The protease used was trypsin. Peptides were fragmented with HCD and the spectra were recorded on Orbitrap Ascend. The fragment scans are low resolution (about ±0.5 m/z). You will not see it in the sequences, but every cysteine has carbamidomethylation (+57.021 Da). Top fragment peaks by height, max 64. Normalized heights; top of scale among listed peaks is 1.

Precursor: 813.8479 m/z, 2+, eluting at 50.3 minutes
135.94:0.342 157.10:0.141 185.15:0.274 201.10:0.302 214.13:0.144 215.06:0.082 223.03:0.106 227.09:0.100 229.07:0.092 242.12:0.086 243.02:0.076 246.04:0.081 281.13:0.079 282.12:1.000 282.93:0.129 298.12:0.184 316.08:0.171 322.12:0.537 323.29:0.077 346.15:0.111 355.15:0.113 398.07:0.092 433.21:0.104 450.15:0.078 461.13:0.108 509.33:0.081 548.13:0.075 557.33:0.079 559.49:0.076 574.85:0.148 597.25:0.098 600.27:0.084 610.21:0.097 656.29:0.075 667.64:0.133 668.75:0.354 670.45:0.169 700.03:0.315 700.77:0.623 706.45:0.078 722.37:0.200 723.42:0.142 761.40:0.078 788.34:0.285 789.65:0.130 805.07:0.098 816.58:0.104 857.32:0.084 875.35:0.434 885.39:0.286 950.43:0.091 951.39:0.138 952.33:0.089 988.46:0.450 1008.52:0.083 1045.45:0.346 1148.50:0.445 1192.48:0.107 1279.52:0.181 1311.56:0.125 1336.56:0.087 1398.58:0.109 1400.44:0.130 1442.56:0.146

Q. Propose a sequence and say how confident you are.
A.
* DLSYCLSGMYDHR[+10.0083] (99%)

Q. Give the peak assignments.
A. [(135.94, "imm Y"), (185.15, "y1"), (201.10, "a2"), (229.07, "b2"), (298.12, "b3-H2O"), (316.08, "b3"), (322.12, "y2"), (461.13, "b4-H2O"), (574.85, "y9^2"), (600.27, "y4"), (656.29, "y10^2"), (700.03, "y11^2"), (788.34, "y6"), (805.07, "precursor-H2O^2"), (857.32, "y7-H2O"), (875.35, "y7"), (988.46, "y8"), (1148.50, "y9"), (1311.56, "y10"), (1398.58, "y11"), (1442.56, "b12")]

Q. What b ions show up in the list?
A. b2, b3 and b12.

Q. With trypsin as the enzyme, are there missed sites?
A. The peptide contains none.